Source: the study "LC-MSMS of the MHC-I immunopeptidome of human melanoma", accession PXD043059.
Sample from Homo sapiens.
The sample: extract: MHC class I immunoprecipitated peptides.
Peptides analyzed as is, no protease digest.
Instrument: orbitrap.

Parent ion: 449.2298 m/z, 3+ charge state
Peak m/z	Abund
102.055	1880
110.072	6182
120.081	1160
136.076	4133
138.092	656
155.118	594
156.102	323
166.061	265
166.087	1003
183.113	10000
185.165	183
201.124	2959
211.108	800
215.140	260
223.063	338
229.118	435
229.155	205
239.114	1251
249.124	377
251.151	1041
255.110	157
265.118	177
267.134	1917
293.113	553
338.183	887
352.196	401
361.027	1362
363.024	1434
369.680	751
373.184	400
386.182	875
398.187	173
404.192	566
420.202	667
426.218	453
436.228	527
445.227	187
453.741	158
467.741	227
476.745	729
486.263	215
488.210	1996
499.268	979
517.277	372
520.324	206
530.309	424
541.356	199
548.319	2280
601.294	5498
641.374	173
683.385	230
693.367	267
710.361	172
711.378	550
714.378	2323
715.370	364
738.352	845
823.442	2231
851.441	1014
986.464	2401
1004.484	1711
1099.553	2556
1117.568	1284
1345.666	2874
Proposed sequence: EVLDRTDIHTF
ID confidence: near certain, 99%
Also possible: none
Modifications: none; Molecular formula: C59H92N16O20; Precursor mass error: +0.1 ppm; Backbone bonds with an ion: 8 of 10; Protein: 17-beta-hydroxysteroid dehydrogenase type 1 (HSD17B1, P14061); Protein's organism: Homo sapiens; Precursor neutral mass: 1344.668 Da
Assigned peaks:
  166.087 y1
  267.134 y2
  404.192 y3
  517.277 y4
  445.227 y7^2
  1004.484 y8
  1117.568 y9
  229.118 b2
  714.378 b6
  249.124 y2-H2O
  386.182 y3-H2O
  499.268 y4-H2O
  436.228 y7-H2O^2
  986.464 y8-H2O
  1099.553 y9-H2O
  211.108 b2-H2O
  102.055 a1
  201.124 a2
  1345.666 precursor
  352.196 internal IHT
  373.184 internal DRT
  486.263 internal LDRT
  488.210 internal DRTD
  110.072 imm. H
  120.081 imm. F